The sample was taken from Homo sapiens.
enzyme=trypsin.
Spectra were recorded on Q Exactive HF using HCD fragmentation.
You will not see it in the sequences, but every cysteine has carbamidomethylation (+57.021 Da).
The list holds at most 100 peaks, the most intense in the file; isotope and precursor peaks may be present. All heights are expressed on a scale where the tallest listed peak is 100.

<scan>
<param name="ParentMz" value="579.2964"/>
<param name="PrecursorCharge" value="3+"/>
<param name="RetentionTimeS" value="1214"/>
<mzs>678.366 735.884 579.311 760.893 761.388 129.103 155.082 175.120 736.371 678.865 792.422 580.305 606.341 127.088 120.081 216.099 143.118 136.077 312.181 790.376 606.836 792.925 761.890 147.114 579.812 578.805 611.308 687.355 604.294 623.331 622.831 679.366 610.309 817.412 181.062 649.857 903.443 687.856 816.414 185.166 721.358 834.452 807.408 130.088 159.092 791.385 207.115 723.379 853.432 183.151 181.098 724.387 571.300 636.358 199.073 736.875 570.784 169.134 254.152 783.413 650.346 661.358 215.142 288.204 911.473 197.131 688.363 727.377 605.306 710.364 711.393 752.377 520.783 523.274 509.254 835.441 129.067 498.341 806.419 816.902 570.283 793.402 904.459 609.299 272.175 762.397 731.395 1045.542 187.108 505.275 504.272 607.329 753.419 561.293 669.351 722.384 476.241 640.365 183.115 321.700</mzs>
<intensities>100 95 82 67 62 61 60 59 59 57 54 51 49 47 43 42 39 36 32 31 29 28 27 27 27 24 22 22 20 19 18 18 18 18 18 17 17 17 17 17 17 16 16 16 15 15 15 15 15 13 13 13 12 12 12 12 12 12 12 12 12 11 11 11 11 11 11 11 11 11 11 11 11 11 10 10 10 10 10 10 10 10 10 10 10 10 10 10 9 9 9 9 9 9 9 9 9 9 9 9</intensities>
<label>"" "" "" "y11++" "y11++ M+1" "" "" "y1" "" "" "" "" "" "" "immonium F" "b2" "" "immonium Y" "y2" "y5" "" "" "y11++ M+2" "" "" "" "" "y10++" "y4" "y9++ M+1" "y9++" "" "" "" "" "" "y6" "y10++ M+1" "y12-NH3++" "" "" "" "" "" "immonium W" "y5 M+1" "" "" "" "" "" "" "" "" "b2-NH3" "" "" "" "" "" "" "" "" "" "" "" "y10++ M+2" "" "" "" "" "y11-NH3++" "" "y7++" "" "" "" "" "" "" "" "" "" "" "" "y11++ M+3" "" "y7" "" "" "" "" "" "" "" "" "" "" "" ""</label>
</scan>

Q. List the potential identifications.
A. SQFEAQK[Methyl]IWYEHR (0.85)

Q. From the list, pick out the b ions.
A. b2.

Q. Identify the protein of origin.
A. Isocitrate dehydrogenase [NADP] cytoplasmic (IDH1, O75874), residues 237 to 249.

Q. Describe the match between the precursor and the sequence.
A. Calculated m/z 579.2899 implies an error of +11.3 ppm.